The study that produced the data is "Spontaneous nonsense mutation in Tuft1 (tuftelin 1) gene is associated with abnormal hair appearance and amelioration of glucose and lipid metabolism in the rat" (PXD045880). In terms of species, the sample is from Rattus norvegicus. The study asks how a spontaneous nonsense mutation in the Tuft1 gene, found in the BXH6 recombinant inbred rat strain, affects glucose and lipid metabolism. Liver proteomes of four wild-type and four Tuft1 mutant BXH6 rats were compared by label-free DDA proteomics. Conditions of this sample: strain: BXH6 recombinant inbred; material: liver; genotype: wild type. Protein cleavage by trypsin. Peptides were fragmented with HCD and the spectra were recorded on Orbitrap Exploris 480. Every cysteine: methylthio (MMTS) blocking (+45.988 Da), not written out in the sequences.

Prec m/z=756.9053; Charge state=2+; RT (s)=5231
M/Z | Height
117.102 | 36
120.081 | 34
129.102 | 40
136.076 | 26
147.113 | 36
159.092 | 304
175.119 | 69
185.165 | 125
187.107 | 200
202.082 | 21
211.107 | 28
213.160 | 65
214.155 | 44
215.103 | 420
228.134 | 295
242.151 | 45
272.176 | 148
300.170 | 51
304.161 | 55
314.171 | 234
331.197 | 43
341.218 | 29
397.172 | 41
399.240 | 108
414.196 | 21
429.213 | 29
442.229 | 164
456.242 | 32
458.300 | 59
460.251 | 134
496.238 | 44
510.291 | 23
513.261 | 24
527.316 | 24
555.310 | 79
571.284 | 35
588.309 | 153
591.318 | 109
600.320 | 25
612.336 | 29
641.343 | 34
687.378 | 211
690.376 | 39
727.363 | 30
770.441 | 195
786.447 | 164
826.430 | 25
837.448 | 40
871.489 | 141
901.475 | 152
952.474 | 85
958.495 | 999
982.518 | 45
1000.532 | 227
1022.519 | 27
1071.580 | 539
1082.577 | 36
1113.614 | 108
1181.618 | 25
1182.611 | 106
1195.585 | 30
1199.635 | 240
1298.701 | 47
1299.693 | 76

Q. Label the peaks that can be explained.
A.
175.119,y_1
187.107,a_2
214.155,int QL-CO
215.103,b_2
228.134,int VQ
242.151,int QL
304.161,y_2
314.171,b_3
341.218,int VQL
414.196,int QLGD
442.229,b_4
460.251,y_4
527.316,a_5
555.310,b_5
571.284,y_5-NH3
588.309,y_5
591.318,y_11-H2O++
600.320,y_11++
612.336,b_6
641.343,y_12-NH3++
687.378,y_6
727.363,b_7
786.447,y_7
826.430,b_8
901.475,y_8
958.495,y_9
1071.580,y_10
1181.618,y_11-H2O
1182.611,y_11-NH3
1199.635,y_11
1298.701,y_12

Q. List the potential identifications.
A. DVVQLGDVVQGVER
Est. probability: 99%

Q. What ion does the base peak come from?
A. The annotation at m/z 958.495 is y_9, which stands for the last 9 residues (GDVVQGVER), charge 1+.

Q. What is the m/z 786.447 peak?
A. That's y_7 at m/z 786.447, in other words the last 7 residues (VVQGVER), charge 1+.